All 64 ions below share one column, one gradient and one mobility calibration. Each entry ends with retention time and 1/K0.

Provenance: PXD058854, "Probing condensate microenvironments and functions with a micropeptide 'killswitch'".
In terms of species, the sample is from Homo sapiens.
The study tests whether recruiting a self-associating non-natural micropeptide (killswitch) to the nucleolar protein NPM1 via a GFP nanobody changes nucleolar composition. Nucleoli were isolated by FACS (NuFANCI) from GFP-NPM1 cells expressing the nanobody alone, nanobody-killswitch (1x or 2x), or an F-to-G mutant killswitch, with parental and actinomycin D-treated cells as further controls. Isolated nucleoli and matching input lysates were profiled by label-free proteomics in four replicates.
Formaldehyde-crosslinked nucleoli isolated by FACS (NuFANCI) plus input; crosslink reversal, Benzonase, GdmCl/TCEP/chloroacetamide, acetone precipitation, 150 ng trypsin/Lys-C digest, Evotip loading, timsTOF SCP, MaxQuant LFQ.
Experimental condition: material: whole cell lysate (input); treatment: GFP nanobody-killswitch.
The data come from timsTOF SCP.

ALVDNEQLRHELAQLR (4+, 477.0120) RT 38.8 min; 1/K0 = 0.808
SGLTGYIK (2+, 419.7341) RT 25.9 min; 1/K0 = 0.768
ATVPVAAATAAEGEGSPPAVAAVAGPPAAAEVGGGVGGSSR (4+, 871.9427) RT 42.2 min; 1/K0 = 1.149
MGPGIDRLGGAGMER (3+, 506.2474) RT 27.0 min; 1/K0 = 0.770
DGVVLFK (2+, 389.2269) RT 33.5 min; 1/K0 = 0.721
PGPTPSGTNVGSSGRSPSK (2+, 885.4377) RT 12.7 min; 1/K0 = 1.088
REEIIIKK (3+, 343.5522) RT 13.7 min; 1/K0 = 0.647
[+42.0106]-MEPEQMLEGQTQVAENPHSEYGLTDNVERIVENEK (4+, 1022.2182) RT 50.1 min; 1/K0 = 1.137
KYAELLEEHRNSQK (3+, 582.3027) RT 15.7 min; 1/K0 = 0.861
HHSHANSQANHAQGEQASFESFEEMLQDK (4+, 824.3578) RT 38.7 min; 1/K0 = 1.059
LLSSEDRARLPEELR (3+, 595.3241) RT 27.8 min; 1/K0 = 0.906
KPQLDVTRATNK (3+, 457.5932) RT 14.0 min; 1/K0 = 0.769
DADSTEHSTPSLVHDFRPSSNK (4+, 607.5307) RT 24.4 min; 1/K0 = 0.874
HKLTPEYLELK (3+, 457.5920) RT 27.2 min; 1/K0 = 0.820
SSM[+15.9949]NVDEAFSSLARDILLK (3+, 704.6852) RT 56.8 min; 1/K0 = 0.962
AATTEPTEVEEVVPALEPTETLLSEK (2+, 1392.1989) RT 53.2 min; 1/K0 = 1.419
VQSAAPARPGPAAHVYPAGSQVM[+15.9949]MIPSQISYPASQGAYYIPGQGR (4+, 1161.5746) RT 44.1 min; 1/K0 = 1.023
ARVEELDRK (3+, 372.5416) RT 11.4 min; 1/K0 = 0.683
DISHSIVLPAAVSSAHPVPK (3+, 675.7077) RT 37.4 min; 1/K0 = 0.984
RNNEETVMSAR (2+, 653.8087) RT 13.1 min; 1/K0 = 0.958
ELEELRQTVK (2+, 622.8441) RT 21.1 min; 1/K0 = 0.942
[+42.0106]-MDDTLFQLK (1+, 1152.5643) RT 51.5 min; 1/K0 = 1.426
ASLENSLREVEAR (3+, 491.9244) RT 29.3 min; 1/K0 = 0.772
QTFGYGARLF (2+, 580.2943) RT 41.1 min; 1/K0 = 0.910
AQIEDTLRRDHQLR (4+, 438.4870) RT 19.7 min; 1/K0 = 0.717
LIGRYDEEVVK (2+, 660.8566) RT 23.8 min; 1/K0 = 0.973
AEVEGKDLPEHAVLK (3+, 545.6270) RT 22.4 min; 1/K0 = 0.848
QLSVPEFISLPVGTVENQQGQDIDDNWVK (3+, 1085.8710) RT 59.4 min; 1/K0 = 1.092
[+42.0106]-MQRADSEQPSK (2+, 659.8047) RT 13.1 min; 1/K0 = 0.954
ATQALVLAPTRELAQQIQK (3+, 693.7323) RT 40.6 min; 1/K0 = 0.968
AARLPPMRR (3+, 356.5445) RT 13.9 min; 1/K0 = 0.692
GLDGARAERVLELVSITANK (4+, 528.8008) RT 44.1 min; 1/K0 = 0.789
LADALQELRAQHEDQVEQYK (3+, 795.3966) RT 31.6 min; 1/K0 = 0.987
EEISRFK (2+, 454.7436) RT 14.2 min; 1/K0 = 0.793
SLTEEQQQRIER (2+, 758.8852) RT 14.7 min; 1/K0 = 1.032
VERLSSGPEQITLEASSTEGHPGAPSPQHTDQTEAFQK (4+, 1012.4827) RT 30.5 min; 1/K0 = 1.099
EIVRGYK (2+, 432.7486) RT 12.9 min; 1/K0 = 0.801
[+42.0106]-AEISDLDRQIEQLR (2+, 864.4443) RT 48.1 min; 1/K0 = 1.133
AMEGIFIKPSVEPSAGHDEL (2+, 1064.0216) RT 41.4 min; 1/K0 = 1.241
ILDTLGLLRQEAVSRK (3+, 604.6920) RT 40.0 min; 1/K0 = 0.865
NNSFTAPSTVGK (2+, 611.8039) RT 20.4 min; 1/K0 = 0.915
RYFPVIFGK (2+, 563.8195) RT 38.8 min; 1/K0 = 0.903
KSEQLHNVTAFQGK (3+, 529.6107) RT 17.4 min; 1/K0 = 0.815
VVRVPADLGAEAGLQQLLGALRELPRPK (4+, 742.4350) RT 60.8 min; 1/K0 = 0.967
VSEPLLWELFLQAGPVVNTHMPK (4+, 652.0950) RT 62.9 min; 1/K0 = 0.926
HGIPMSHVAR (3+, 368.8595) RT 13.8 min; 1/K0 = 0.751
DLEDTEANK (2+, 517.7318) RT 12.4 min; 1/K0 = 0.831
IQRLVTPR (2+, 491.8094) RT 16.6 min; 1/K0 = 0.882
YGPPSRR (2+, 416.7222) RT 11.1 min; 1/K0 = 0.743
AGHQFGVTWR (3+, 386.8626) RT 25.8 min; 1/K0 = 0.744
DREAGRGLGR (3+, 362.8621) RT 10.8 min; 1/K0 = 0.718
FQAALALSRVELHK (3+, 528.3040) RT 35.1 min; 1/K0 = 0.808
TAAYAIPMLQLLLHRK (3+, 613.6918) RT 53.8 min; 1/K0 = 0.885
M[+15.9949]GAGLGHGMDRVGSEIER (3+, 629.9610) RT 23.5 min; 1/K0 = 0.879
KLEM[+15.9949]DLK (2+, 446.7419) RT 21.1 min; 1/K0 = 0.796
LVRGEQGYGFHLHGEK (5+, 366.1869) RT 19.7 min; 1/K0 = 0.703
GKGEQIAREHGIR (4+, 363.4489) RT 11.5 min; 1/K0 = 0.692
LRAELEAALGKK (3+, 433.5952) RT 24.4 min; 1/K0 = 0.754
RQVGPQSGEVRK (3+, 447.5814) RT 10.9 min; 1/K0 = 0.794
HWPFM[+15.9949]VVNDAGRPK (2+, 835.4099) RT 30.8 min; 1/K0 = 1.137
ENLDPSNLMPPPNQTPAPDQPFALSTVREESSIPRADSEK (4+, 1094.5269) RT 44.7 min; 1/K0 = 0.984
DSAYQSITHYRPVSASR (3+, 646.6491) RT 26.5 min; 1/K0 = 0.923
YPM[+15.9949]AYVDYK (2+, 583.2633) RT 24.4 min; 1/K0 = 0.900
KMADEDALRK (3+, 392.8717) RT 12.1 min; 1/K0 = 0.713